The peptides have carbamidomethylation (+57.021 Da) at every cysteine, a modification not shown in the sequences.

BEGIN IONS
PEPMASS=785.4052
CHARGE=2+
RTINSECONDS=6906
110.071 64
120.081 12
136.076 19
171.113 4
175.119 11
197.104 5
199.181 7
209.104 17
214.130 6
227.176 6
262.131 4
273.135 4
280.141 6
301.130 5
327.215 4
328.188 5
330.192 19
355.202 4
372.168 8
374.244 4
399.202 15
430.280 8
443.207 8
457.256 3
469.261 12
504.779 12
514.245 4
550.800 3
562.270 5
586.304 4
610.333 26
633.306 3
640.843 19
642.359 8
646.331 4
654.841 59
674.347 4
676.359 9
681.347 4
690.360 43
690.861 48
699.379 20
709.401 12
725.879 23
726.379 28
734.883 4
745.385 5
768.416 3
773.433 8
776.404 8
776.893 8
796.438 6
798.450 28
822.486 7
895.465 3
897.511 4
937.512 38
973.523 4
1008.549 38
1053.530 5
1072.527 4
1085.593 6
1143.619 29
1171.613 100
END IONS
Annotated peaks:
- 1171.613: b11
- 110.071: imm(H)
- 654.841: b12^2
- 690.861: b13^2 iso1
- 690.360: b13^2
- 937.512: b9
- 1008.549: b10
- 1143.619: a11
- 726.379: b14^2 iso1
- 610.333: b6
- 725.879: b14^2
- 136.076: imm(Y)
- 209.104: internal-HA
- 399.202: y4
- 469.261: b9^2
- 709.401: b7
- 504.779: b10^2
- 443.207: internal-AYHA
- 776.404: prec-18^2
- 372.168: internal-AYH
- 776.893: prec-17^2
- 822.486: b8
- 280.141: internal-HAA
- 214.130: b2
- 328.188: internal-DVI
- 197.104: b2-17
- 301.130: internal-YH
- 562.270: y5
- 273.135: internal-YH-28
- 355.202: b7^2
- 327.215: b3
- 646.331: b12-17^2
- 681.347: b13-18^2
- 633.306: y6
Peptide candidates:
* GRIPADVIDAYHAAT 99%
Theoretical neutral mass: 1568.7947 Da
Error: +0.7 ppm
Explained intensity: 75%
Bonds covered: 11 of 14
Order not shown by the fragments: G1-R2, P4-D6

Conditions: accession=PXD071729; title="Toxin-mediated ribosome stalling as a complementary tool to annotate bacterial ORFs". Sample origin: Mycobacterium tuberculosis H37Rv. Cultures induced with anhydrotetracycline 36 h, labelled with azidohomoalanine 12 h; newly synthesized proteins captured on alkyne click-chemistry resin, on-column trypsin digestion; label-free LC-MS/MS on Orbitrap Eclipse. Digestion of the proteins employed trypsin. Run on Orbitrap Eclipse.